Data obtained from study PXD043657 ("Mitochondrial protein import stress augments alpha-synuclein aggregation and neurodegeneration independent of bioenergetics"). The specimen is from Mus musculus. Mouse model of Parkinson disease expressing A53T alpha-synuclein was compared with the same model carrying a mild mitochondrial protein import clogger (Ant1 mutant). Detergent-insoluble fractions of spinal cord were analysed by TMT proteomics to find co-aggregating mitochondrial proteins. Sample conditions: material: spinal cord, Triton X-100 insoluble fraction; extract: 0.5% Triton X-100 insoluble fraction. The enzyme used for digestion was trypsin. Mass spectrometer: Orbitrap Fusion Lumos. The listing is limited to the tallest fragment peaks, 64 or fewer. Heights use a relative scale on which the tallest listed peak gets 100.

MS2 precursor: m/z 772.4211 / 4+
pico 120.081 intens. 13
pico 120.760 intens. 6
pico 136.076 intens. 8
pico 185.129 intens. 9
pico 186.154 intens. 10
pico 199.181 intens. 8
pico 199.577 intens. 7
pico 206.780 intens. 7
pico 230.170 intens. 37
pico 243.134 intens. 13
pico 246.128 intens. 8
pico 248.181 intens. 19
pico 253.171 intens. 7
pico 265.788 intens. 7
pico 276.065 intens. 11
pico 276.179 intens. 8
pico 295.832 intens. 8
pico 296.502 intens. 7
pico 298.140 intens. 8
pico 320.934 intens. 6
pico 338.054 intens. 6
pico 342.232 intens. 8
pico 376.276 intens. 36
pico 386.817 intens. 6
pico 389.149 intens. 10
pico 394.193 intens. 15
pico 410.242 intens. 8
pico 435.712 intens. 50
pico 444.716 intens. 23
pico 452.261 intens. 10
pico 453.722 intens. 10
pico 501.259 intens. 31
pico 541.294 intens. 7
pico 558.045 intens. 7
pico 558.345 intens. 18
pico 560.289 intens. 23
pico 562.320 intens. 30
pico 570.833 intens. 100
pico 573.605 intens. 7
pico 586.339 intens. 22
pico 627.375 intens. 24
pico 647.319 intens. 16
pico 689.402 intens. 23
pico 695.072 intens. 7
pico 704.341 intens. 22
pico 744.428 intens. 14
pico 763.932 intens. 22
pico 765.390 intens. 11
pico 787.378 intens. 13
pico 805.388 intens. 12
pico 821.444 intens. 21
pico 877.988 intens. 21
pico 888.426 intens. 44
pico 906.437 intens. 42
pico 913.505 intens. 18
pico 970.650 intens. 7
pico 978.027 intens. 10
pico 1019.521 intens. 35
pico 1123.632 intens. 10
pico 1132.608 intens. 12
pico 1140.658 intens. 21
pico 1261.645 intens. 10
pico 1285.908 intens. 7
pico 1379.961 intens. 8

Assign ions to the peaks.
- y1, 376.276
- y4, 689.402
- y8, 1140.658
- y8++, 570.833
- y9++, 627.375
- y11++, 763.932
- y12++, 821.444
- y13++, 877.988
- y14++, 913.505
- y15++, 978.027
- b4, 560.289
- b5, 647.319
- b6, 704.341
- b7, 805.388
- b8, 906.437
- b9, 1019.521
- b10, 1132.608
- b11, 1261.645
- y8-NH3, 1123.632
- y8-NH3++, 562.320
- b7-H2O, 787.378
- b8-H2O, 888.426
- int(AL), 185.129
- int(LE), 243.134
- int(DC(+57.02)), 276.065
- int(LDC(+57.02)), 389.149
- int(PPTR), 452.261
- cleaved tag, 230.170

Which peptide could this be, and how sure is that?
(+229.16)-DGSASGTTLLEALDC(+57.02)ILPPTRPTDK(+229.16)
Confidence: 0.99

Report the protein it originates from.
Elongation factor 1-alpha 1 (Eef1a1, P10126), residues 220 to 244.

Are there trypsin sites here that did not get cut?
No site was missed.

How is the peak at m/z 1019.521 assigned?
The ion observed at m/z 1019.521 is b9. It represents the first 9 residues (DGSASGTTL), charge 1+.